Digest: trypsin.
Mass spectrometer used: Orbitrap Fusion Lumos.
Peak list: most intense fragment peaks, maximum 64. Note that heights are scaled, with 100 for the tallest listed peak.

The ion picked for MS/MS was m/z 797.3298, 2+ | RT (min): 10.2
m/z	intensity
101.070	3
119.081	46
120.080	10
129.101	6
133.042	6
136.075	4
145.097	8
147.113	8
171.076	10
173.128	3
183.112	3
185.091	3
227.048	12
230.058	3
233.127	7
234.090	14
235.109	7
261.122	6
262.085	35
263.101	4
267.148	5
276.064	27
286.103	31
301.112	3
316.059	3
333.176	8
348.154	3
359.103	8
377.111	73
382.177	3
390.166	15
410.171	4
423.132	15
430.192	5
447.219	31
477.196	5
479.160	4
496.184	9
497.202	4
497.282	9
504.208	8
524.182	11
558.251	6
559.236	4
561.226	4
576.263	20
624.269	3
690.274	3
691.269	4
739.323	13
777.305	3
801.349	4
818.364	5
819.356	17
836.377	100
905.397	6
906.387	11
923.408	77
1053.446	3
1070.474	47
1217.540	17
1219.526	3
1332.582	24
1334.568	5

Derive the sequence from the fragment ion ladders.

The uncharged mass of the precursor at m/z 797.3298 (2+) is 1592.645 Da.

Start at 19.018 (water plus a proton) and follow the y series from the C-terminus:
y1 147.113: +128.095 = K
y ion 333.176: +186.063 = a gap consistent with W, or A + D, or E + G
y ion 447.219: +114.043 = N
y ion 576.263: +129.044 = E
y ion 739.323: +163.060 = Y
y ion 836.377: +97.054 = P
y ion 923.408: +87.031 = S
y ion 1070.474: +147.066 = F
y ion 1217.540: +147.066 = F
y ion 1332.582: +115.042 = D
Delta mass, final y ion to intact peptide (MH+): 261.07 = a gap consistent with C(+57.02) + T, or M(+15.99) + N

The b-ion series, read from the N-terminus, with a start of 1.007 (one proton):
b2 262.085: +261.078 = a gap consistent with C(+57.02) + T, or M(+15.99) + N
b3 377.111: +115.026 = D
b4 524.182: +147.071 = F

What the steps support is (261.078 Da)DFFSPYEN(186.063 Da)K; they leave the rest open.

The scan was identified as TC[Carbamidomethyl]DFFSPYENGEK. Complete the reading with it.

- TC[Carbamidomethyl]: calculated 261.078, observed 261.078
- GE: calculated 186.064, observed 186.063
The peptide's calculated mass is 1592.645 Da.

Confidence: confident, 99%
Fragment annotation: 120.080 [imm F], 129.101 [y1-H2O], 133.042 [imm C(cam)], 136.075 [imm Y], 147.113 [y1], 185.091 [int(SP)], 233.127 [int(PY-CO)], 234.090 [a2], 235.109 [int(FS)], 261.122 [int(PY)], 262.085 [b2], 263.101 [int(DF)], 276.064 [int(C[Carbamidomethyl]D)], 301.112 [int(ENG)], 333.176 [y3], 348.154 [int(SPY)], 359.103 [b3-H2O], 377.111 [b3], 382.177 [int(FFS)], 390.166 [int(PYE)], 410.171 [int(DFF)], 423.132 [int(C[Carbamidomethyl]DF)], 430.192 [y4-NH3], 447.219 [y4], 477.196 [int(SPYE)], 496.184 [a4], 497.202 [int(DFFS)], 504.208 [int(PYEN)], 524.182 [b4], 558.251 [y5-H2O], 559.236 [y5-NH3], 561.226 [int(PYENG)], 576.263 [y5], 690.274 [int(PYENGE)], 739.323 [y6], 818.364 [y7-H2O], 819.356 [y7-NH3], 836.377 [y7], 905.397 [y8-H2O], 906.387 [y8-NH3], 923.408 [y8], 1053.446 [y9-NH3], 1070.474 [y9], 1217.540 [y10], 1332.582 [y11]